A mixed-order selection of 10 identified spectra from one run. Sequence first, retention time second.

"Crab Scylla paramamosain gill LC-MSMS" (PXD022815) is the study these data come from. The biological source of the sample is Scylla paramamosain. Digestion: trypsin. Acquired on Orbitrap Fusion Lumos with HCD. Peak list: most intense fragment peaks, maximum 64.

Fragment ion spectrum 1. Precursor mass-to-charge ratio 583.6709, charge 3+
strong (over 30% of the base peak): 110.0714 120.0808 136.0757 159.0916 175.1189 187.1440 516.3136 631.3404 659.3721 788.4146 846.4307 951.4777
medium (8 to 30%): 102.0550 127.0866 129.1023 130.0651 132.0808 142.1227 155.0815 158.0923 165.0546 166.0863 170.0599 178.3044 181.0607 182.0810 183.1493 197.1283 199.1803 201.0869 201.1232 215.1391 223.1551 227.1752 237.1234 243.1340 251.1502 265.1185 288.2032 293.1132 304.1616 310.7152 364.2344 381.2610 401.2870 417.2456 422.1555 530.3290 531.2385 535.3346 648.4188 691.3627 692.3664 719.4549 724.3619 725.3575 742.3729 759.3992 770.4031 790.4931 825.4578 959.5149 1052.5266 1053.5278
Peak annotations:
mz,ion
110.07,immonium H
175.12,y1
846.43,y7
631.34,y5
516.31,y4
401.29,y3
535.33,b4
759.40,y6
742.37,y6-NH3
288.20,y2
364.23,b3
719.45,b6
648.42,b5
790.49,b7
199.18,a2
227.18,b2
158.09,y1-NH3
959.51,y8
Matches:
- IIHK(carb)IAALSQDDILR: 0.90
Eluted at 40.3 min

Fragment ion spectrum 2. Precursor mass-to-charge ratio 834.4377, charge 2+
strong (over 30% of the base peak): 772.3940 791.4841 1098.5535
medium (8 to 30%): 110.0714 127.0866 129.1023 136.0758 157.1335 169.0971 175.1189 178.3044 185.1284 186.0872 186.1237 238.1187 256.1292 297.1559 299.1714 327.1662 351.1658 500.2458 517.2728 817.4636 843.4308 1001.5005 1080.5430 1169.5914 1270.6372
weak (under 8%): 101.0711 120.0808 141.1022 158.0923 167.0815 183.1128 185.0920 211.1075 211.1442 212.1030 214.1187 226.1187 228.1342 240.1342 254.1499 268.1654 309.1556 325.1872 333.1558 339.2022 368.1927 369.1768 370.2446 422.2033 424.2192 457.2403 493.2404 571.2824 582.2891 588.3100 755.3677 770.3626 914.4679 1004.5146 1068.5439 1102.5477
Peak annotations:
mz,ion
1098.55,y12
772.39,y8
299.17,b3
175.12,y1
1270.64,y14
1169.59,y13
185.13,b2
256.13,APS internal
327.17,APSA internal
517.27,y5
500.25,y5-NH3
238.12,APS-H2O internal
1080.54,y12-H2O
843.43,y9
186.12,NV-CO internal
169.10,AP internal
1001.50,y11
186.09,AN internal
157.13,a2
914.47,y10
158.09,y1-NH3
755.37,y8-NH3
185.09,PS internal
214.12,NV internal
167.08,PS-H2O internal
240.13,AAP internal
588.31,y6
571.28,y6-NH3
424.22,PSAAP internal
141.10,AP-CO internal
Matches:
- LANVTAPSAAPSAPASSR: 0.99
Eluted at 21.8 min

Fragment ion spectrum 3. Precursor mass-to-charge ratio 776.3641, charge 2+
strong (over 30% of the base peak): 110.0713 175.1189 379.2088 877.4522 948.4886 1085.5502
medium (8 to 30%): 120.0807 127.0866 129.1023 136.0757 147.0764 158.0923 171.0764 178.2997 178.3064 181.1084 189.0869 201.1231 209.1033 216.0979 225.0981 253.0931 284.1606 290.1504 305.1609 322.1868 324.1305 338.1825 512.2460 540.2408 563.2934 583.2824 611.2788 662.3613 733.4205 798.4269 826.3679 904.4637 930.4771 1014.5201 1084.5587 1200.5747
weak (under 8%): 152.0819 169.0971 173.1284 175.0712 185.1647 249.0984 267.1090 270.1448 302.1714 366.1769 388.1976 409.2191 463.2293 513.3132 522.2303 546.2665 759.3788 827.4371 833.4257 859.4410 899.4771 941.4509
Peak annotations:
mz,ion
948.49,y9-CH4SO
877.45,y8-CH4SO
110.07,immonium H
175.12,y1
1085.55,y10-CH4SO
563.29,y5-CH4SO
540.24,b5
512.25,a5
1200.57,y11-CH4SO
322.19,y2
662.36,y6-CH4SO
305.16,y2-NH3
158.09,y1-NH3
611.28,b6
324.13,DHA internal
120.08,immonium F
147.08,a2
826.37,b8
583.28,a6
366.18,LDH internal
175.07,b2
270.14,b3-H2O
522.23,b5-H2O
941.45,y8
Matches:
- SSLDHATNVGTM(ox)FR: 0.99
Eluted at 19.0 min

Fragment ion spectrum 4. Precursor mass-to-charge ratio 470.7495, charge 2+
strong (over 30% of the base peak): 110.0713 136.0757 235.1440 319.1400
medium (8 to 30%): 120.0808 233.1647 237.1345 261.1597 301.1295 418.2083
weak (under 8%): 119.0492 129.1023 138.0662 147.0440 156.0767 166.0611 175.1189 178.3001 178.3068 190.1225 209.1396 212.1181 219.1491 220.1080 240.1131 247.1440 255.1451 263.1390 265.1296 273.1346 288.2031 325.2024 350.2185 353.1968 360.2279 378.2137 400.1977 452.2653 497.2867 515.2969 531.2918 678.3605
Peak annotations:
mz,ion
136.08,immonium Y
235.14,a2
319.14,y2
110.07,immonium H
237.13,VH internal
233.16,FI-CO internal
301.13,y2-H2O
120.08,immonium F
261.16,FI internal
418.21,y3
209.14,VH-CO internal
247.14,VF internal
263.14,b2
678.36,y5
350.22,IVH internal
497.29,FIVH internal
360.23,VFI internal
219.15,VF-CO internal
531.29,y4
400.20,y3-H2O
Matches:
- YVFIVHY: 0.95
Eluted at 40.4 min

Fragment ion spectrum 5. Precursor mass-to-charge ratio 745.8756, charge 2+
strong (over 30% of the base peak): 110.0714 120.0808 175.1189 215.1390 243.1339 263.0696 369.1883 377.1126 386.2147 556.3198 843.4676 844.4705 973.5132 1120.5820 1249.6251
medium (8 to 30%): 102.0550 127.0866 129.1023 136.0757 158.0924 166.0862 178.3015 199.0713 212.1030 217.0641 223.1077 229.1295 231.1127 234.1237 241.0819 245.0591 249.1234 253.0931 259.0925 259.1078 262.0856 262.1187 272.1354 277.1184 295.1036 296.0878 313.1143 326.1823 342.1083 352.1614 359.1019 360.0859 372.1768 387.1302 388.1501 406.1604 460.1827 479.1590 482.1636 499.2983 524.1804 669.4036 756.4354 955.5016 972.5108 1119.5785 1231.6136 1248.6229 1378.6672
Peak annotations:
mz,ion
215.14,a2
243.13,b2
120.08,immonium F
386.21,y3
369.19,y3-NH3
843.47,y8
175.12,y1
556.32,y5
972.51,y9
277.12,EF internal
249.12,EF-CO internal
756.44,y7
259.09,EE internal
372.18,b3
212.10,PN internal
669.40,y6
1119.58,y10
102.06,immonium E
272.14,y2-NH3
259.11,EF-H2O internal
499.30,y4
388.15,EEF-H2O internal
241.08,EE-H2O internal
1248.62,y11
158.09,y1-NH3
406.16,EEF internal
Matches:
- IEEFESSLGLPNR: 0.99
Eluted at 39.5 min

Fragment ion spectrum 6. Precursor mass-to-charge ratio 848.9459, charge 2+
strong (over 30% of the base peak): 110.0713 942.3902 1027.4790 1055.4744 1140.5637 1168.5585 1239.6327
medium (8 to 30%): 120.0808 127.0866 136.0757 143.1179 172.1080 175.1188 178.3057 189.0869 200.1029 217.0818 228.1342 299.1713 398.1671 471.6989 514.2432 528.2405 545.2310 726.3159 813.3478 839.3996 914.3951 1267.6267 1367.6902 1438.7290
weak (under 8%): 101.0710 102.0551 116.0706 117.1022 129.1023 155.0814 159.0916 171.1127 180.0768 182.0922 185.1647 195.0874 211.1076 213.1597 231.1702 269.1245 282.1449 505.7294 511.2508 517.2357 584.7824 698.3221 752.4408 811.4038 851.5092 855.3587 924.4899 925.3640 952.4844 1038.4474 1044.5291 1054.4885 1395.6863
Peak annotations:
mz,ion
942.39,b9
1055.47,b10
1140.56,a11
1168.56,b11
1239.63,a12
1027.48,a10
228.13,VQ internal
914.40,a9
1267.63,b12
299.17,VQA internal
471.70,b9^2
545.23,b5
528.24,b10^2
143.12,AV-CO internal
127.09,PG-CO internal
217.08,b2
200.10,QA internal
813.35,b8
1367.69,a13
189.09,a2
398.17,PGNE internal
172.11,QA-CO internal
155.08,PG internal
101.07,immonium Q
1395.69,b13
171.11,AV internal
511.25,PGNEL internal
269.12,PGN internal
231.17,y2
1038.45,b10-NH3
584.78,b11^2
213.16,y2-H2O
925.36,b9-NH3
517.24,a5
102.06,immonium E
Matches:
- SEGDRPGNELIVQAVL: 0.99
Eluted at 50.3 min

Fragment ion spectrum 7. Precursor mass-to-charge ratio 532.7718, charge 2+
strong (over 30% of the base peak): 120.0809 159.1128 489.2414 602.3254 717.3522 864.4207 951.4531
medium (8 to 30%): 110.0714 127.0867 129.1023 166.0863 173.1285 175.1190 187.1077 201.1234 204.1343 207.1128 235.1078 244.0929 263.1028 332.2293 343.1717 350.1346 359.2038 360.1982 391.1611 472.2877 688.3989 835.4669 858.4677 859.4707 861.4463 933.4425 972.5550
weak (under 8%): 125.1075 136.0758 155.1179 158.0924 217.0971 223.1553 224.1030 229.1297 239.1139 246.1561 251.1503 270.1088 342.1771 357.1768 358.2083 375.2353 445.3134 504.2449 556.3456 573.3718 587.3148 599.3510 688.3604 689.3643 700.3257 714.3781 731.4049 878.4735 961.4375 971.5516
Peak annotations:
mz,ion
120.08,immonium F
602.33,y5
717.35,y6
951.45,y8
864.42,y7
489.24,y4
173.13,a2
175.12,y1
360.20,y3
201.12,b2
207.11,SF-CO internal
235.11,SF internal
263.10,FD internal
350.13,SFD internal
933.44,y8-H2O
343.17,y3-NH3
244.09,EN internal
357.18,LEN internal
217.10,SF-H2O internal
158.09,y1-NH3
246.16,y2
700.33,y6-NH3
229.13,y2-NH3
Matches:
- LSFDLENAR: 0.99
Eluted at 33.7 min

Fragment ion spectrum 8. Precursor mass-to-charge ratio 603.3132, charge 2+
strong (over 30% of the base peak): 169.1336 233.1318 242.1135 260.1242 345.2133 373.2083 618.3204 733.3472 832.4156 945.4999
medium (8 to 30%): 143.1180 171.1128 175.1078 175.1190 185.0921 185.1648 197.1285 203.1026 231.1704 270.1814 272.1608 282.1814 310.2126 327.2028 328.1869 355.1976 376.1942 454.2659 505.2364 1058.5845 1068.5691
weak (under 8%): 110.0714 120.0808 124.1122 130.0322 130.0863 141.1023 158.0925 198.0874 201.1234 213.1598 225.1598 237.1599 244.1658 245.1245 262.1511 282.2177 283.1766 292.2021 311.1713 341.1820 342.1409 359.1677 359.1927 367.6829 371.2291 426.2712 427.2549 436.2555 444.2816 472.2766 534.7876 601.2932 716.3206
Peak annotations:
mz,ion
618.32,y5
832.42,y7
233.13,a2
945.50,y8
733.35,y6
310.21,b3-CH4SO
376.19,y3
175.12,y1
197.13,b2-CH4SO
1058.58,y9
328.19,LVD internal
505.24,y4
359.17,y3-NH3
262.15,y2
716.32,y6-NH3
245.12,y2-NH3
601.29,y5-NH3
158.09,y1-NH3
Matches:
- M(ox)LLVDLENSR: 0.99
Eluted at 34.8 min

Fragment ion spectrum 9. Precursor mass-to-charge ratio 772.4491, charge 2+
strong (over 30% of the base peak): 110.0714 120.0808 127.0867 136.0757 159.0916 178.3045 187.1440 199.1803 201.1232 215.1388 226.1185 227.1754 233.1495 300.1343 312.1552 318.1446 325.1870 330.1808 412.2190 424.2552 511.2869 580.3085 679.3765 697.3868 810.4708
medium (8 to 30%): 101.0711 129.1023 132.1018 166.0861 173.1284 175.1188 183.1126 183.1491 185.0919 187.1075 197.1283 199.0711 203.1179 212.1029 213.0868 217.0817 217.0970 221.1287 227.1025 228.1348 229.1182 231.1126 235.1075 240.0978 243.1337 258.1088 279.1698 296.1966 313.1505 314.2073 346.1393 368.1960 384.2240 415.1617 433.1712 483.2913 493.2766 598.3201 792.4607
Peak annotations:
mz,ion
679.38,b7-H2O
412.22,b4
233.15,y2
511.29,b5
580.31,b6-H2O
325.19,PQV internal
810.47,b8
215.14,y2-H2O
424.26,PQVV internal
697.39,b7
101.07,immonium Q
598.32,b6
313.15,b3
185.09,b2
792.46,b8-H2O
384.22,a4
483.29,a5
132.10,y1
493.28,b5-H2O
Matches:
- SPQVVSVISSTLITL: 0.99
Eluted at 62.9 min

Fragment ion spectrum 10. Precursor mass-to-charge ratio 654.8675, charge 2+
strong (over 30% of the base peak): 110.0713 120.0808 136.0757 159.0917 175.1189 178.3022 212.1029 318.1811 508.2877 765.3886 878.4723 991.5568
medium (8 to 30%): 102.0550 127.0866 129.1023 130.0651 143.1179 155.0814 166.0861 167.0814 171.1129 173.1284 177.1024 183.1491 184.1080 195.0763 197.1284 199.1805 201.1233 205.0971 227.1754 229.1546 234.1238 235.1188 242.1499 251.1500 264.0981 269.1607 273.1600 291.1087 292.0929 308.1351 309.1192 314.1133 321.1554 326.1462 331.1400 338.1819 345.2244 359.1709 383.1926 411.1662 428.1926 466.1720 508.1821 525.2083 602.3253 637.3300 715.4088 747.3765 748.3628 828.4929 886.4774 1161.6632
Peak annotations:
mz,ion
120.08,immonium F
878.47,y7
765.39,y6
991.56,y8
318.18,b3
136.08,immonium Y
508.29,y4
205.10,b2
637.33,y5
1161.66,y10
321.16,y2-NH3
748.36,y6-NH3
338.18,y2
747.38,y6-H2O
177.10,a2
102.06,immonium E
Matches:
- FGILIQEGIRY: 0.99
Eluted at 50.7 min